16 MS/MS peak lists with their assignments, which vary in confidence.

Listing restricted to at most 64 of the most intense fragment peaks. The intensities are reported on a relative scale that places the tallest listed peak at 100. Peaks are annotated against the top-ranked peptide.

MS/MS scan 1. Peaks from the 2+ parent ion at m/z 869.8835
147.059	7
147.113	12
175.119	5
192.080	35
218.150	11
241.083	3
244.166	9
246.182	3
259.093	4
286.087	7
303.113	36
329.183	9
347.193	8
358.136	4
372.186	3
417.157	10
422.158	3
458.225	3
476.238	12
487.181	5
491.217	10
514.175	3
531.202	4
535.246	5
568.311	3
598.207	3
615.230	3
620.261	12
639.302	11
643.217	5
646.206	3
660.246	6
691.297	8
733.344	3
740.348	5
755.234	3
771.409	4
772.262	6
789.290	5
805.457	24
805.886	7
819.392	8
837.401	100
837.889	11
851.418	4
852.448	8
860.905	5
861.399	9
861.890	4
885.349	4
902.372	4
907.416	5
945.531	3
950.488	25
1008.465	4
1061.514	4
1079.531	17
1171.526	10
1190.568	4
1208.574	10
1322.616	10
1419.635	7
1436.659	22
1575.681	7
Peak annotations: y1 (147.113); y2 (218.150); y3 (347.193); y4 (476.238); y5 (639.302); y6 (740.348); y7 (837.401); y8 (950.488); y9 (1079.531); y10 (1208.574); y11 (1322.616); y12 (1436.659); b2 (303.113); b3 (417.157); b4 (531.202); b5 (660.246); b6 (789.290); b7 (902.372); y3-H2O (329.183); y4-H2O (458.225); y7-H2O (819.392); y9-H2O (1061.514); y10-H2O (1190.568); y12-NH3 (1419.635); b2-NH3 (286.087); b4-NH3 (514.175); b5-NH3 (643.217); b6-NH3 (772.262); b7-NH3 (885.349); a1 (147.059); internal EE-H2O (241.083); internal EE (259.093); internal NNE (358.136); internal YEE (422.158); internal NNEE (487.181); internal PTYE (491.217); internal PTYEE (620.261); internal PTYEEA (691.297)
Call: (+43.01)-MQNNEELPTYEEAK
Assignment confidence: 0.35
Next best: none of these (0.65)

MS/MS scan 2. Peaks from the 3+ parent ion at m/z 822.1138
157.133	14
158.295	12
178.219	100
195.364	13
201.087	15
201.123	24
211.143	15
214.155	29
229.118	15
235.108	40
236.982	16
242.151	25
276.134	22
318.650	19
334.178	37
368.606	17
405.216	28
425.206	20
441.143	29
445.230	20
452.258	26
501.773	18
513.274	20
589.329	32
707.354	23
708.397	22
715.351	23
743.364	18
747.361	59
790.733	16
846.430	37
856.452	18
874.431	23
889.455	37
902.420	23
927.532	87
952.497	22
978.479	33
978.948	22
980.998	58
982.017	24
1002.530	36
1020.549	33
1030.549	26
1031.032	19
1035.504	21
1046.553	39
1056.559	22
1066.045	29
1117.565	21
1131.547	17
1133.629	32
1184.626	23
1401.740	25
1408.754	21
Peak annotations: y5 (589.329); y9 (927.532); y10 (1056.559); y11 (1184.626); b6 (707.354); b9 (1020.549); b10 (1133.629); b12 (1408.754); b15++ (846.430); b8-H2O (889.455); b8-H2O++ (445.230); b9-H2O (1002.530); b9-H2O++ (501.773); internal GAL (242.151)
Call: H(+57.02)IGNDIVTIIFQEPGALPFTPK
Assignment confidence: 0.20
Next best: HIGND(+57.02)IVTIIFQEPGALPFTPK (0.10); none of these (0.70)
The fragments leave the site open.

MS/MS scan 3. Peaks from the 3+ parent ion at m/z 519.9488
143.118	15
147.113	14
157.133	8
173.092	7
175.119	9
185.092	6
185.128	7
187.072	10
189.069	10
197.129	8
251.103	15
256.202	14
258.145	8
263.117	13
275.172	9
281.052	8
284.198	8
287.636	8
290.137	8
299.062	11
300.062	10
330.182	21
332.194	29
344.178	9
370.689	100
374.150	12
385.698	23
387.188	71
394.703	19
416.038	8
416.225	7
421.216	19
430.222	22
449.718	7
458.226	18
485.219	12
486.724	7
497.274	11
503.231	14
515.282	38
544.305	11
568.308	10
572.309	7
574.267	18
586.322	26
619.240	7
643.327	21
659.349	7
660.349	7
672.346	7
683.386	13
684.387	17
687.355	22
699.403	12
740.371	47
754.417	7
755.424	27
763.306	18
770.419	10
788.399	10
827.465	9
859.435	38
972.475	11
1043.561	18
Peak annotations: -
Call: no peptide assigned

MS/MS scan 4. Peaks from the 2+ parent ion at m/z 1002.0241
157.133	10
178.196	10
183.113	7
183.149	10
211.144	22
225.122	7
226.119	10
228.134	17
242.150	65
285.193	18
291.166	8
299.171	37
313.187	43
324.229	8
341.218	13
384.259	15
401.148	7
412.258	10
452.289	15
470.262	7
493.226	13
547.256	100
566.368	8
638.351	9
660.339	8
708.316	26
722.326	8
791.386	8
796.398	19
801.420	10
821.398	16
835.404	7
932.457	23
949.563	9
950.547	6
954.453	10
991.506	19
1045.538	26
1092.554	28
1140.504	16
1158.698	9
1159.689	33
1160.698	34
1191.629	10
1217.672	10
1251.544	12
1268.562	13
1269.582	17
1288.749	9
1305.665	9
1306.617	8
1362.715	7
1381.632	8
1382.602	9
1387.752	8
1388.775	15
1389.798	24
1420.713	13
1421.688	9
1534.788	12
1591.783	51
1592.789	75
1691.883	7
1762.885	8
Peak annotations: y4 (547.256); y5 (660.339); y6 (791.386); y7 (954.453); y9 (1140.504); y10 (1268.562); y11 (1381.632); y13 (1591.783); y13++ (796.398); b3 (242.150); b4 (313.187); b5 (412.258); y10-NH3 (1251.544); a2 (157.133); a4 (285.193); a5 (384.259); internal GAV (228.134); internal IQG (299.171); internal PLI (324.229); internal IGAV (341.218); internal PC(+57.02)E(+14.02) (401.148); internal PLIQ (452.289); internal PLIQGE (638.351); y13 13C (1592.789)
Call: AIGAVPLIQGEYMIPC(+57.02)E(+14.02)K
Assignment confidence: 0.85
Next best: none of these (0.15)
Calculated monoisotopic mass: 2002.0268 Da
Error: +3.4 ppm

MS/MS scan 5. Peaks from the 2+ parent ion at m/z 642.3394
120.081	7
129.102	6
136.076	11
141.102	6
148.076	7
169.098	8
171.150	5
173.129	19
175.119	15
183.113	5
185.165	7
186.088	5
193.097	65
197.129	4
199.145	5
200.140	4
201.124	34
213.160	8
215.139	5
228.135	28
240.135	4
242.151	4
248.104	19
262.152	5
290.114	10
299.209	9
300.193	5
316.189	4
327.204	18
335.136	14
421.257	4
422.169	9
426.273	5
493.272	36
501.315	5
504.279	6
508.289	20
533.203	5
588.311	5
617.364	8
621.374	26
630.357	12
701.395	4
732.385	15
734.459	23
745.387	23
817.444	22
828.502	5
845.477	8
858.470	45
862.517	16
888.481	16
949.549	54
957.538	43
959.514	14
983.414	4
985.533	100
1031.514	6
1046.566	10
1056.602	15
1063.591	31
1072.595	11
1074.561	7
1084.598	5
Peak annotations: y1 (175.119); y3 (421.257); y4 (508.289); y5 (621.374); y6 (734.459); y7 (862.517); y8 (949.549); y9 (1063.591); b2 (335.136); b3 (422.169); y9-NH3 (1046.566); b4-NH3 (533.203); a1 (193.097); imm. F (120.081); imm. Y (136.076)
Call: (+57.02)-YNSQLLSFVR
Assignment confidence: 0.85
Next best: none of these (0.15)
Calculated monoisotopic mass: 1282.6670 Da
Error: -2.1 ppm

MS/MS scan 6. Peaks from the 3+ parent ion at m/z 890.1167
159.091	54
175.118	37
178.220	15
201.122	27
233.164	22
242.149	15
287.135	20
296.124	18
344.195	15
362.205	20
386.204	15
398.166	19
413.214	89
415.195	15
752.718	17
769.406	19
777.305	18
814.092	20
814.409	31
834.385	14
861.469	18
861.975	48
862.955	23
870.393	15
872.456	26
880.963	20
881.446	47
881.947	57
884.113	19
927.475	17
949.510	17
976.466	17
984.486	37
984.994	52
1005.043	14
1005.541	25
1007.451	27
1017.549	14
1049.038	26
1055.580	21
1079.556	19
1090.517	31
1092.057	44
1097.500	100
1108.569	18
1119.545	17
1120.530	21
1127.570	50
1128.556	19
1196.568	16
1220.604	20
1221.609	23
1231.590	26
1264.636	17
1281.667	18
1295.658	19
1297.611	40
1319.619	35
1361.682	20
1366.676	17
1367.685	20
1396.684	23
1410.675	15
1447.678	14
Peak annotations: y1 (175.118); y15++ (862.955); y16++ (927.475); y17++ (984.486); y19++ (1092.057); y20++ (1127.570); y21++ (1220.604); b3 (415.195); b19++ (1119.545); y10-NH3 (1108.569); a2 (201.122); precursor-H2O+++ (884.113); imm. W (159.091); y17++ 13C (984.994)
Call: DLWASKNEN(+0.98)EEILERPAQLANAR
Assignment confidence: 0.50
Next best: DLWASKNENEEILERPAQ(+0.98)LANAR (0.10); DLWASKNENEEILERPAQLAN(+0.98)AR (0.05); none of these (0.35)
The fragments leave the site open.

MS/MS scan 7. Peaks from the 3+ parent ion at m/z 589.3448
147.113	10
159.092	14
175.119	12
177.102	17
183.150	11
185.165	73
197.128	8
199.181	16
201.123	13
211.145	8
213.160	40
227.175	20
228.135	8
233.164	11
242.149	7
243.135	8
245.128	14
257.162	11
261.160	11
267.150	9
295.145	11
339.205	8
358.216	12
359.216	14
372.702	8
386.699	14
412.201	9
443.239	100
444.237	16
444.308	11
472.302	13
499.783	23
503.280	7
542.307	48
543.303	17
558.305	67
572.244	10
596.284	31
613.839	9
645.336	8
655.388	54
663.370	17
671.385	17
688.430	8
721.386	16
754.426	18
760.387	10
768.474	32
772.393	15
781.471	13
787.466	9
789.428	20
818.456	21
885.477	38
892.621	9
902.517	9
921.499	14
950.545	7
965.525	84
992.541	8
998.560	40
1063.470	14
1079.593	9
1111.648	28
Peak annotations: y1 (175.119); y4 (443.239); y5 (542.307); y6 (655.388); y7 (768.474); y12++ (688.430); y13++ (781.471); b5 (772.393); b5++ (386.699); b6 (885.477); b7 (998.560); b7++ (499.783); b8 (1111.648); b13-H2O++ (787.466); a1 (177.102); internal PQL (339.205); imm. W (159.092)
Call: (+57.02)-FWRPQLLLLVGNPR
Assignment confidence: 0.80
Next best: none of these (0.20)

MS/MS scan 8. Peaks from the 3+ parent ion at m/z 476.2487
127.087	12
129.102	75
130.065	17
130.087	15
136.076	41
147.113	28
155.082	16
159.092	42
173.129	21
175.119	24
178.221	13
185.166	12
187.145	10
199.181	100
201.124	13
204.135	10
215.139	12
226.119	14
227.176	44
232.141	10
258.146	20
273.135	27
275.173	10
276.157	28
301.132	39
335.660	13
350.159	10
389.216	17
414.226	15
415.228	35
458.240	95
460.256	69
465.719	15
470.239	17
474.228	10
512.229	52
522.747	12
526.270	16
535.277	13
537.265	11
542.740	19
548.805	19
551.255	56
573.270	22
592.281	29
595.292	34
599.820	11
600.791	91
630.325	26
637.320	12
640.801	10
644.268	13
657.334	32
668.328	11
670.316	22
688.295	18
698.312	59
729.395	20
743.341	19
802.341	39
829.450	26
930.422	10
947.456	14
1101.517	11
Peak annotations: y1 (175.119); y3 (458.240); y4 (573.270); y5 (688.295); y6 (802.341); y7 (930.422); y7++ (465.719); y8++ (522.747); y9 (1101.517); y9++ (551.255); y10++ (600.791); y11++ (657.334); b2 (227.176); y9-NH3++ (542.740); y10-NH3++ (592.281); a2 (199.181); precursor-H2O+++ (470.239)
Call: ILVGNKNDDPE(+57.02)R
Assignment confidence: 0.70
Next best: none of these (0.30)

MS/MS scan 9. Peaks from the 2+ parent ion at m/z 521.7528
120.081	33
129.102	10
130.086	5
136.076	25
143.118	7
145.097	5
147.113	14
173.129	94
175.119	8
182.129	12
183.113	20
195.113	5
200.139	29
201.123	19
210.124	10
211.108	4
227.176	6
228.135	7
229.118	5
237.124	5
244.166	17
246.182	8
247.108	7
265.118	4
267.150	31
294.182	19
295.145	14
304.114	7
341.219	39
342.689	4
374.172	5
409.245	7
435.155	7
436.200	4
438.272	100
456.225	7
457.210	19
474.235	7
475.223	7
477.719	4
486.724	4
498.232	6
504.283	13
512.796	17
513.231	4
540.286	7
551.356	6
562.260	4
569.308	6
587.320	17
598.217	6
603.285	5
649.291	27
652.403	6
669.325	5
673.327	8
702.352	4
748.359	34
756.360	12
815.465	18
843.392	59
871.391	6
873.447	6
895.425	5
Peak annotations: y1 (175.119); y4 (475.223); y5 (562.260); y6 (649.291); y7 (748.359); y8 (895.425); b2 (295.145); y4-H2O (457.210); a2 (267.150); precursor-NH3++ (513.231); imm. F (120.081)
Call: FFVSSS(+27.99)QGR
Assignment confidence: 0.75
Next best: FFVSS(+27.99)SQGR (0.05); none of these (0.20)
The fragments leave the site open.

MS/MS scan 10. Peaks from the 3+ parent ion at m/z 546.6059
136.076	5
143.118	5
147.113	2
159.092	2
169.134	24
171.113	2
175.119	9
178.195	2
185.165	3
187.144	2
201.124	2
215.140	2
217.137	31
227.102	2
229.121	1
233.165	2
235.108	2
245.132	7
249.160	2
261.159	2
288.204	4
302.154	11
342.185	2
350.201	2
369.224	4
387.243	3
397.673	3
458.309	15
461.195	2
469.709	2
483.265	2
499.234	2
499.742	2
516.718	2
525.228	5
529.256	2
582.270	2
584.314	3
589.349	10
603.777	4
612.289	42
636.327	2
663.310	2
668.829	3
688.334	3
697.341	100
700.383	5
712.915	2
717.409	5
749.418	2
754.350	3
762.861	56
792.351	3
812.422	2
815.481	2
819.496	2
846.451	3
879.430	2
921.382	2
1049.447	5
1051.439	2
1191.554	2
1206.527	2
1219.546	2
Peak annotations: y1 (175.119); y2 (288.204); y4 (458.309); y5 (589.349); y6 (717.409); y7 (846.451); y10++ (612.289); y11++ (668.829); y12++ (697.341); y13++ (762.861); b2 (245.132); b3 (302.154); b6 (663.310); b7 (792.351); b9 (1049.447); y6-NH3 (700.383); y10-NH3++ (603.777); y12-H2O++ (688.334); y13-NH3++ (754.350); a2 (217.137); internal GI-CO (143.118); internal GI (171.113)
Call: IMGIPEEEQMGLLR and a sodium ion in place of a proton (+21.982 Da), position not fixed by the fragments
Assignment confidence: 0.90

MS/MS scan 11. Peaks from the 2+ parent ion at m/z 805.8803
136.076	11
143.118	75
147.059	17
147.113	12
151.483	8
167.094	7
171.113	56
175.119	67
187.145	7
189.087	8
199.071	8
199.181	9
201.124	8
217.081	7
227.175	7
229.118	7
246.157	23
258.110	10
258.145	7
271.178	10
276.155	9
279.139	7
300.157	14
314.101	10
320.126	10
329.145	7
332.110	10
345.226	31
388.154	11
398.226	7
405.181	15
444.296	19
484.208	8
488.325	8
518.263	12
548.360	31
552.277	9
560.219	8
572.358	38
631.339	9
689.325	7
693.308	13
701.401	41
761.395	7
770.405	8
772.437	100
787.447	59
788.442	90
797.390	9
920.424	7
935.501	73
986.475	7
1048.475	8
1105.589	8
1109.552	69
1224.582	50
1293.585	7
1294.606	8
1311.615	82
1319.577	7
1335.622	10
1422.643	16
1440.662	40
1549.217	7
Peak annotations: y1 (175.119); y2 (246.157); y3 (345.226); y4 (444.296); y5 (572.358); y6 (701.401); y7 (772.437); y8 (935.501); y9 (1109.552); y10 (1224.582); y11 (1311.615); y12 (1440.662); b2 (171.113); b3 (300.157); y11-H2O (1293.585); y11-NH3 (1294.606); y12-H2O (1422.643); b5-H2O (484.208); a2 (143.118); internal VE-CO (201.124); internal VE (229.118); internal EQ (258.110); internal ESD-H2O (314.101); internal AEQ (329.145); internal ESD (332.110); imm. Y (136.076)
Call: AVESDC(+71.04)YAEQVVAR
Assignment confidence: 0.90
Calculated monoisotopic mass: 1609.7406 Da
Error: +3.4 ppm

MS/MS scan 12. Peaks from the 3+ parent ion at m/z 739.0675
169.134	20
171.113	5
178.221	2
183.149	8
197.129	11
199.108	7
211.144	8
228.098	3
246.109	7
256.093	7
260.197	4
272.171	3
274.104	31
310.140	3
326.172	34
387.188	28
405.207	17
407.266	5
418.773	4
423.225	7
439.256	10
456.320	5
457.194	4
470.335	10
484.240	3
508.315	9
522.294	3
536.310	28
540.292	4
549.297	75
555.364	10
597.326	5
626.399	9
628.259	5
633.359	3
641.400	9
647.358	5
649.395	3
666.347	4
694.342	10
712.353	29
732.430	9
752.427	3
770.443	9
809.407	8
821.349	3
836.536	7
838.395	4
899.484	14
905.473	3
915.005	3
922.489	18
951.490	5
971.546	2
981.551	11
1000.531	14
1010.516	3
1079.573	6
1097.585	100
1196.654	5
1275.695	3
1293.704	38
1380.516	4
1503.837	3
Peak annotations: y2 (260.197); y4 (470.335); y6 (641.400); y7 (770.443); y8 (899.484); y9 (1000.531); y10 (1097.585); y10++ (549.297); y11 (1196.654); y12 (1293.704); y12++ (647.358); y14 (1503.837); y14++ (752.427); y17++ (915.005); y18++ (971.546); b2 (274.104); b3 (387.188); b4 (484.240); b5 (597.326); b6 (712.353); b7 (809.407); b8 (922.489); y10-H2O (1079.573); y10-H2O++ (540.292); y12-H2O (1275.695); b2-H2O (256.093); b6-H2O (694.342); a2 (246.109); internal PV-CO (169.134); internal PT-CO (171.113); internal LP-CO (183.149); internal PV (197.129); internal PT (199.108); internal LP (211.144); internal PLD (326.172); internal PLPV (407.266); internal PLDP (423.225); internal LPLD (439.256); internal PTEE (457.194); internal PLDPL (536.310); internal PTEEGN (628.259); internal PLDPLP (633.359)
Call: (+57.02)-SELPLDPLPVPTEEGNPLLK
Assignment confidence: 0.65
Next best: SE(+57.02)LPLDPLPVPTEEGNPLLK (0.10); none of these (0.25)
The fragments leave the site open.

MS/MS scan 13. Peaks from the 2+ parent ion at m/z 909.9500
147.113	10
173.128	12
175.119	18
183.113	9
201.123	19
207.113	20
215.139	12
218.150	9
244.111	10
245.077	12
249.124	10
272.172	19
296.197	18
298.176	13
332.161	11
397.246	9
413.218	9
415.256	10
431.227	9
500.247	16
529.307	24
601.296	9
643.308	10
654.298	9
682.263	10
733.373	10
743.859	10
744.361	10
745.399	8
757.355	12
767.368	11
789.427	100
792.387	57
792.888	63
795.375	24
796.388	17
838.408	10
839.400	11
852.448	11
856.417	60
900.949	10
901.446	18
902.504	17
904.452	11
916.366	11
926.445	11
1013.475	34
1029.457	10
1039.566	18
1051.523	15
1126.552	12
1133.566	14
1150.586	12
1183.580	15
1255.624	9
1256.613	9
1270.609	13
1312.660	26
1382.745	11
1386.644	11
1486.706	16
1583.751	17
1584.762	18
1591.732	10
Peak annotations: y1 (147.113); y2 (218.150); y6 (733.373); y10 (1133.566); y14 (1591.732); y2-NH3 (201.123); b14-H2O (1583.751); precursor-H2O++ (900.949); precursor-NH3++ (901.446); b14-H2O 13C (1584.762)
Call: KVDDDLGTIESLEE(+57.02)AK
Assignment confidence: 0.20
Next best: KVDDDLGTIESLE(+57.02)EAK (0.20); none of these (0.60)
The fragments leave the site open.

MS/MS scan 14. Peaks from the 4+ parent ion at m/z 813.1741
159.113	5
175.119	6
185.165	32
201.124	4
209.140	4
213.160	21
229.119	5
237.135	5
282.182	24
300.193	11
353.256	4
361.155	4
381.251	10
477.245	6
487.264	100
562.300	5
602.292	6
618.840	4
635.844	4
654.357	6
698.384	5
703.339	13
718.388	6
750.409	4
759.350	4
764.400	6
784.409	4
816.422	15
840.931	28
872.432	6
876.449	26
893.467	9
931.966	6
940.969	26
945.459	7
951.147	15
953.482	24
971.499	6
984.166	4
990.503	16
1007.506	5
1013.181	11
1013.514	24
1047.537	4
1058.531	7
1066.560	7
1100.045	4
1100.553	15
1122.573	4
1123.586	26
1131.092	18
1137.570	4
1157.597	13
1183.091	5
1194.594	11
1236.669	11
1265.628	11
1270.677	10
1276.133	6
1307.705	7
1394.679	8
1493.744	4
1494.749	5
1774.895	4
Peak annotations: y1 (175.119); y4 (487.264); y5 (602.292); y6 (703.339); y7 (816.422); y8 (953.482); y8++ (477.245); y9 (1066.560); y10 (1123.586); y10++ (562.300); y11 (1236.669); y11++ (618.840); y12 (1307.705); y12++ (654.357); y13++ (718.388); y16++ (840.931); y17++ (876.449); y18++ (940.969); y19++ (990.503); y22++ (1131.092); y27+++ (951.147); y28+++ (984.166); y29+++ (1013.181); b2 (213.160); b3 (300.193); b11 (1157.597); b12 (1270.677); b12++ (635.844); b20++ (1007.506); y18-H2O++ (931.966); y22-NH3++ (1122.573); b3-H2O (282.182); b4-H2O (381.251); b9-H2O (971.499); a2 (185.165); internal LS (201.124); internal VE (229.119); y29+++ 13C (1013.514)
Call: VLSVC(+57.02)SSNK(+14.02)PAIVEAGGMQALGLHLTDPSQR
Assignment confidence: 0.85
Next best: none of these (0.15)
Calculated monoisotopic mass: 3248.6646 Da
Error: +0.8 ppm

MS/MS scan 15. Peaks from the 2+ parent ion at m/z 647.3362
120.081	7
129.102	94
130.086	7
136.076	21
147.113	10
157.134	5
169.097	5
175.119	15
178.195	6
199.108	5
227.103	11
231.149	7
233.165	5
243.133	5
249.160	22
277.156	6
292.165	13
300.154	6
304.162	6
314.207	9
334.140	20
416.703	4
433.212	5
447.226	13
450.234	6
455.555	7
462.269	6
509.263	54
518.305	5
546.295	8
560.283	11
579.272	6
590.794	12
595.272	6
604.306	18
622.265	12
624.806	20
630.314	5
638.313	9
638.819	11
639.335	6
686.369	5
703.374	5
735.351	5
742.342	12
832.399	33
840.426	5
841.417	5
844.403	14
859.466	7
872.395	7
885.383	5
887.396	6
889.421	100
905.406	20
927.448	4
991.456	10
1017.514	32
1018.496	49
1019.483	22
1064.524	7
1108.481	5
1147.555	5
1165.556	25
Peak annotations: y1 (175.119); y2 (304.162); y5 (622.265); y6 (735.351); y7 (832.399); y7++ (416.703); y8 (889.421); y9 (1017.514); y9++ (509.263); y10++ (590.794); b2 (277.156); b4 (462.269); b10++ (560.283); y8-NH3 (872.395); a2 (249.160); precursor-NH3++ (638.819); internal YK (292.165); imm. Y (136.076)
Call: IYKGPLGC(+71.04)SER
Assignment confidence: 0.70
Next best: none of these (0.30)

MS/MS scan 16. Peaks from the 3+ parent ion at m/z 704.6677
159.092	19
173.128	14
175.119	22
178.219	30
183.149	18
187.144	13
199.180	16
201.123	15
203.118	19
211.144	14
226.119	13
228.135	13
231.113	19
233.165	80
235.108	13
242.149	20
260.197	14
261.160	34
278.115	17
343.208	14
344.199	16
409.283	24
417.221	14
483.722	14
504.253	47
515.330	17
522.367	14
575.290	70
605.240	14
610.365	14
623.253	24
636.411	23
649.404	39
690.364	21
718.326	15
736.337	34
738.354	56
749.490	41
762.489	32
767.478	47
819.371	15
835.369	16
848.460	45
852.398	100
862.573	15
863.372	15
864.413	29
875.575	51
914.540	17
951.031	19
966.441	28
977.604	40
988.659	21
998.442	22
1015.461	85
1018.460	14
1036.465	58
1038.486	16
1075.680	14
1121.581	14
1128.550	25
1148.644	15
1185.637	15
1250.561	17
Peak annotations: y1 (175.119); y3 (417.221); y4 (504.253); y5 (575.290); y6 (738.354); y7 (852.398); y8 (1015.461); y9 (1128.550); b5 (623.253); b6 (736.337); y7-NH3 (835.369); y8-NH3 (998.442); b5-H2O (605.240); b6-H2O (718.326); b8-H2O (966.441)
Call: (+43.01)-FMDSVIFTLYNYASNQR
Assignment confidence: 0.45
Next best: none of these (0.55)

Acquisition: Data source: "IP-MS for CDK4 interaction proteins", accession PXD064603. The biological material was derived from Homo sapiens. Conditions of this sample: strain: HEK-293T; material: cells; genotype: Flag empty vector; treatment: anti-Flag immunoprecipitation; time: 48 h after transfection; extract: Flag M2-agarose pull-down, SDS-PAGE. The peptides result from digestion with trypsin. Measured on Orbitrap Fusion Lumos (HCD).